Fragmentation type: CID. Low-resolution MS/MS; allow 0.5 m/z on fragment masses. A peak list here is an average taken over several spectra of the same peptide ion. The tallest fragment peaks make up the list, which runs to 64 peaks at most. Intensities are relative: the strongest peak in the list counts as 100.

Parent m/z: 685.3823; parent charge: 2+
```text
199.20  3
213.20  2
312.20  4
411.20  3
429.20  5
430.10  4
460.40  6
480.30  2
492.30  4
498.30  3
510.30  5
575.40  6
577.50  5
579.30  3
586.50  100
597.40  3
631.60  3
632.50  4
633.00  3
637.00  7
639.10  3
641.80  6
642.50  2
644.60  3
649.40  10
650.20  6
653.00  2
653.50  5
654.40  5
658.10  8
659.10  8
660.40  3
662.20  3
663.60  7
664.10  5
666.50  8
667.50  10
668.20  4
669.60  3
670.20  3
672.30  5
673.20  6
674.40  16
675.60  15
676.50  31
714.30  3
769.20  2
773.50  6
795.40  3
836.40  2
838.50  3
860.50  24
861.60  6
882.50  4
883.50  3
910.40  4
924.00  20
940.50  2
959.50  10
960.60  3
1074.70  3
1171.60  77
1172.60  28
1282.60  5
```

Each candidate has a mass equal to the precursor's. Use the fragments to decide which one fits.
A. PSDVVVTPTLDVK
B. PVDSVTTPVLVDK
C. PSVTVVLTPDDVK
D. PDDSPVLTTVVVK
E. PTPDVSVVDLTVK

(E)
The counts of b and y ions that match are 7 for A, 4 for B, 2 for C, 4 for D and 17 for E.

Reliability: 99%
Interpreted peaks: b2 199.20, b4 411.20, y4 460.40, y9^2 480.30, b5-18 492.30, b5 510.30, y5 575.40, b6-18 579.30, y11^2 586.50, b6 597.40, y6 674.40, parent-18^2 676.50, y7 773.50, b8 795.40, y8 860.50, y8 13C 861.60, b9 910.40, y9 959.50, y9 13C 960.60, y10 1074.70, y11 1171.60, y11 13C 1172.60